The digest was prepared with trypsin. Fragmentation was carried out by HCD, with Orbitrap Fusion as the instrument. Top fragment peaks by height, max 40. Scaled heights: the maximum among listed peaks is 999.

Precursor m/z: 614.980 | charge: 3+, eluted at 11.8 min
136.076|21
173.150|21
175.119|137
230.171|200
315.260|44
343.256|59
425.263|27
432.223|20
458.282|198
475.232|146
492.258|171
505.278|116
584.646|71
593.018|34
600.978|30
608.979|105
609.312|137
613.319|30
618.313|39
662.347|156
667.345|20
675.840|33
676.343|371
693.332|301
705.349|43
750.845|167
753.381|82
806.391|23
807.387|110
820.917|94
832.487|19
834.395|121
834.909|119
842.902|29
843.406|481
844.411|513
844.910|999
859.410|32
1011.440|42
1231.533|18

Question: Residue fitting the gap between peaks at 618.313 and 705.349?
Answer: The separation is 87.036, consistent with serine (S) at residue mass 87.032.

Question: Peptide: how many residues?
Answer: 11 residues long.

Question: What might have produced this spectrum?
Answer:
1) (tmt)-IDC(cam)SEC(cam)K(tmt)PGYR: almost certain, 99%

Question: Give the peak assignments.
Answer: 136.08: Y immonium; 175.12: y1+; 230.17: tag ion; 315.26: a1+; 343.26: b1+; 425.26: y5++; 458.28: b2+; 475.23: y4-NH3+; 492.26: y4+; 505.28: y6++; 608.98: precursor-H2O+++; 609.31: precursor-NH3+++; 613.32: y8++; 618.31: b3+; 667.35: b7-H2O++; 676.34: b7++; 693.33: y9++; 705.35: b4+; 750.85: y10++; 753.38: b9++; 806.39: a5+; 832.49: y5-NH3+; 834.40: b5+; 834.91: b10++

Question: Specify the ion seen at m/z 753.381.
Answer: m/z 753.381 corresponds to b9++, i.e. the first 9 residues (IDCSECKPG), charge 2+.